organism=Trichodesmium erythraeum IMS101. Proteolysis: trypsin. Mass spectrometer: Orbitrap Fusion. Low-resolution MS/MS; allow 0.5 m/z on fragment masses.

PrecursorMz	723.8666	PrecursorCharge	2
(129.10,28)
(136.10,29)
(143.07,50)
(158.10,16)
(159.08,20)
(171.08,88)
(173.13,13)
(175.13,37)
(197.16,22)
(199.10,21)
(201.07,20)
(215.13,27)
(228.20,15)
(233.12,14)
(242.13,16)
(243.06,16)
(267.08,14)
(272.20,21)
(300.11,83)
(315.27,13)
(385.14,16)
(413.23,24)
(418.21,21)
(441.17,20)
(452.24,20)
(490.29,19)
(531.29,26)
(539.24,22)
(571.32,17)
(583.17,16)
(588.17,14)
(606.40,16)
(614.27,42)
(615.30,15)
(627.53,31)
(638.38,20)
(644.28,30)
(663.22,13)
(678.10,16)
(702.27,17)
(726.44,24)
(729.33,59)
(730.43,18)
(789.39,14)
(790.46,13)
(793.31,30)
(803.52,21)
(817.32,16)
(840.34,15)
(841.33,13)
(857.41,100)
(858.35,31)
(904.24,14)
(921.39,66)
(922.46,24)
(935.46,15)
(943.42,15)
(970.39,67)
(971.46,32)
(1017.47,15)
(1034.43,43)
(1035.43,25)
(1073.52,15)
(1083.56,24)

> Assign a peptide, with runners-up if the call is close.
GLEILQDM[+15.9949]LNER (confidence 99%)

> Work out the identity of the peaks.
143.07 -> a2, 158.10 -> y1-NH3, 171.08 -> b2, 175.13 -> y1, 272.20 -> a3, 300.11 -> b3, 385.14 -> a4, 413.23 -> b4, 418.21 -> y3, 531.29 -> y4, 793.31 -> y6, 921.39 -> y7, 922.46 -> y7 iso1, 1017.47 -> y8-NH3, 1034.43 -> y8, 1035.43 -> y8 iso1

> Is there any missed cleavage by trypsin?
No, none.

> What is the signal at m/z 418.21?
Peak m/z 418.21 -> y3: the last 3 residues (NER), charge 1+.

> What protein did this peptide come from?
Heat shock protein DnaJ-like (Tery_5067, Q10UV3), residues 269 to 280.